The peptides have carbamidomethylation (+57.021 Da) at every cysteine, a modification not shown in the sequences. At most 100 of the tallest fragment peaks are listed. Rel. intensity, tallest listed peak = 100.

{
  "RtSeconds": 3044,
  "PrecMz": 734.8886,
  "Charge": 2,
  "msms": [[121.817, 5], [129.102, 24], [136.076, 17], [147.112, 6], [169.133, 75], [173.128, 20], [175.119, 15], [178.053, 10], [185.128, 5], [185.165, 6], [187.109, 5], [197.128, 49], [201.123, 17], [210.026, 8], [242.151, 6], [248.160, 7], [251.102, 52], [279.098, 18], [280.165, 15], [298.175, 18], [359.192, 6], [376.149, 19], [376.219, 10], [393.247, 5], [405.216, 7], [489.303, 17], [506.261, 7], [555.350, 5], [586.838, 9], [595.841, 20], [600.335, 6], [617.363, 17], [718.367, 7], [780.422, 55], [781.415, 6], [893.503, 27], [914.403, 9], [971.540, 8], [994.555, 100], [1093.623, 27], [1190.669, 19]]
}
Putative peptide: DYPVTLYQIQTK (secure, 99%)
Modified residues: none | Molecular formula: C68H105N15O21 | Calculated mass: 1467.7609 Da | Cleavages seen: 10 of 11 | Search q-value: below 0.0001 | From protein: Proline--tRNA ligase (proS, A0A9R0U7E2) | Position in protein: 129-140 | Precursor neutral mass: 1467.763 Da
Peak labels: 994.555 [y8]; 169.133 [PV-CO internal]; 780.422 [y6]; 251.102 [a2]; 197.128 [PV internal]; 893.503 [y7]; 1093.623 [y9]; 129.102 [y1-H2O]; 595.841 [y10++]; 173.128 [VT-CO internal]; 1190.669 [y10]; 376.149 [b3]; 298.175 [PVT internal]; 279.098 [b2]; 136.076 [Y immonium]; 201.123 [VT internal]; 617.363 [y5]; 489.303 [y4]; 280.165 [PVT-H2O internal]; 376.219 [y3]; 586.838 [y10-H2O++]; 248.160 [y2]; 506.261 [TLYQ internal]; 147.112 [y1]; 359.192 [y3-NH3]; 600.335 [y5-NH3]; 242.151 [QI internal]

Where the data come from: Sample source (organism): Amycolatopsis mediterranei S699. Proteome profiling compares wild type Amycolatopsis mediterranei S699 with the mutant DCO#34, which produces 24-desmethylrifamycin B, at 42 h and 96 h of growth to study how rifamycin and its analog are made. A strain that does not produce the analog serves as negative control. Experimental condition: material: cells. Proteins were digested with trypsin. Analysis was carried out on Q Exactive.